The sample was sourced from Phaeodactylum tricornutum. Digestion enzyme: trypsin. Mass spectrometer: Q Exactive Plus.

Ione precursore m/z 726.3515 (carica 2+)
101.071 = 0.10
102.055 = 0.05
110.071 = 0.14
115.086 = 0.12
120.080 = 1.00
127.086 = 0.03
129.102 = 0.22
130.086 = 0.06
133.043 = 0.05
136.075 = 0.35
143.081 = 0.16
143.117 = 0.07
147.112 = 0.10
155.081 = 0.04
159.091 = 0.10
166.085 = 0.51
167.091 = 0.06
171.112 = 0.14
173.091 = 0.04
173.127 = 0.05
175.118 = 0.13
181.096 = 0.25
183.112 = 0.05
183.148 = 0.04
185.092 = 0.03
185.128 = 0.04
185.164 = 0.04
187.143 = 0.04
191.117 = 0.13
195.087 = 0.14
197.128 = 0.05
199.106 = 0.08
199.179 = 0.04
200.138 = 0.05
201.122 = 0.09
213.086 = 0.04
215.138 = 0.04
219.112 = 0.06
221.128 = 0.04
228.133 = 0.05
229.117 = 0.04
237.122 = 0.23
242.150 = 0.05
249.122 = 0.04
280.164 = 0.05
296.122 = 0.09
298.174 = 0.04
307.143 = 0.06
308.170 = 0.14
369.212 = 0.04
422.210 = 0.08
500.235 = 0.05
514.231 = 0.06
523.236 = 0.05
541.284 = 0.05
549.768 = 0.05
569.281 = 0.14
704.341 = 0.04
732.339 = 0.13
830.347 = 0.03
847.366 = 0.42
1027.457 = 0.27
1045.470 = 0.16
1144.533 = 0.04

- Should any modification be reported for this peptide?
  No, nothing to report.

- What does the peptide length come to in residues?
  13 amino acid residues.

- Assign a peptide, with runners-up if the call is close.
  GHLNFYDPTVAAF [0.99]

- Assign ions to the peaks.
  120.080,F immonium
166.085,y1
847.366,b7
136.075,Y immonium
1027.457,b9-H2O
181.096,int. PT-H2O
237.122,y2
1045.470,b9
143.081,int. AA
308.170,b3
171.112,int. VA
195.087,b2
569.281,b5
110.071,H immonium
732.339,b6
115.086,int. AA-CO
201.122,int. TV
199.106,int. PT
422.210,b4
143.117,int. VA-CO
219.112,y2-H2O
167.091,a2
514.231,b9-H2O++
173.127,int. TV-CO
541.284,a5
280.164,int. PTV-H2O
242.150,int. VAA
523.236,b9++
183.112,int. TV-H2O
200.138,int. LN-CO
228.133,int. LN
213.086,int. DP
369.212,int. PTVA
298.174,int. PTV
1144.533,b10
185.092,int. DP-CO
830.347,b7-NH3

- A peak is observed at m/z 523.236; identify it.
  m/z 523.236: b9++, the first 9 residues (GHLNFYDPT), charge 2+.

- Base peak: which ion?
  The annotation at m/z 120.080 is F immonium, which stands for the immonium ion of phenylalanine.

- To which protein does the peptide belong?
  FAD-binding FR-type domain-containing protein (PTTT1_LOCUS34987, A0A8J9SAR5), residues 107 to 119.

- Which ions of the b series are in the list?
  b2, b3, b4, b5, b6, b7, b9 and b10.